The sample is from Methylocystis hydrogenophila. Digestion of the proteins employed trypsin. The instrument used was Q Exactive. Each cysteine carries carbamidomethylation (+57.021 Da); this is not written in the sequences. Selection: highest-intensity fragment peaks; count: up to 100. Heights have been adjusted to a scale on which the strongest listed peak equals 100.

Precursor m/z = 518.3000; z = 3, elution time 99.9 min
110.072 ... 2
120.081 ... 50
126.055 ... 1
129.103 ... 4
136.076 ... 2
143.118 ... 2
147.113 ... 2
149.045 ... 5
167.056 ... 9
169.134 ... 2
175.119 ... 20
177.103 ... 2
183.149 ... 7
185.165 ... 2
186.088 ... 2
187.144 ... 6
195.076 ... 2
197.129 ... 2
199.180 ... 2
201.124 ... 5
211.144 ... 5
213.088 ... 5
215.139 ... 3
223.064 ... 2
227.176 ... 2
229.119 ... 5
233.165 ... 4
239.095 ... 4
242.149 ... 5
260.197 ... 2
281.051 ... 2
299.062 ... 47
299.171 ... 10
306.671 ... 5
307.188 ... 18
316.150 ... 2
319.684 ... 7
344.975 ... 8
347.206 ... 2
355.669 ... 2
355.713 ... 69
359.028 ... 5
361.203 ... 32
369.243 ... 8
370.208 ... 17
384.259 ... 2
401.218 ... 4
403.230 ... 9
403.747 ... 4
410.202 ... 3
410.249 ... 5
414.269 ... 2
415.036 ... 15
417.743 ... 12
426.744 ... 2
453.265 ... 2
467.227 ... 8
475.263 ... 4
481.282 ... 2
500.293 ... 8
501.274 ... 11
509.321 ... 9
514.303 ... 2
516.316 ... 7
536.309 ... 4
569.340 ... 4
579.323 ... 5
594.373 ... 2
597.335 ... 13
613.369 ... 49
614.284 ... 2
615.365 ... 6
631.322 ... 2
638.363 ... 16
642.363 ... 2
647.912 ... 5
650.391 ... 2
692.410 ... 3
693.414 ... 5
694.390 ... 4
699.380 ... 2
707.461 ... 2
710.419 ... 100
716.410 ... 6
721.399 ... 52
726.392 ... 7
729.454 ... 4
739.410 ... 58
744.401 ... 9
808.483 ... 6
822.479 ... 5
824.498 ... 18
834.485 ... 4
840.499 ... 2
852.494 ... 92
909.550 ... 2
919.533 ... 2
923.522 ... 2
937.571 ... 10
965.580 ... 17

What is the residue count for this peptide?
15 residues.

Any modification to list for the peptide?
No, none.

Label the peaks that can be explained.
175.12 [y1+ +R], 403.23 [y3+ +LD], 516.32 [y4+ +I], 613.37 [y5+ +P], 307.19 [y5++], 710.42 [y6+ +P], 355.71 [y6++], 242.15 [b2+ +IQ], 299.17 [b3+ +G], 597.34 [b7+], 744.40 [b8+ +F], 692.41 [y6-H2O+], 347.21 [y6-NH3++], 579.32 [b7-H2O+], 726.39 [b8-H2O+], 569.34 [a7+], 716.41 [a8+], 186.09 [internal GAG], 401.22 [internal GFVP], 536.31 [internal PPILD], 120.08 [imm(F)]

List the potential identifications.
IQGIGAGFVPPILDR
Match probability: 99%

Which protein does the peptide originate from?
cysteine synthase (cysK_1, A0A9W6GU85, Methylocystis echinoides), residues 238 to 252; number of other genes with the same peptide: 1.

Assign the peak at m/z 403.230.
Ion: y3+. m/z: 403.230. Corresponds to the last 3 residues (LDR), charge 1+.

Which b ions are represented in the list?
b2, b3, b7 and b8.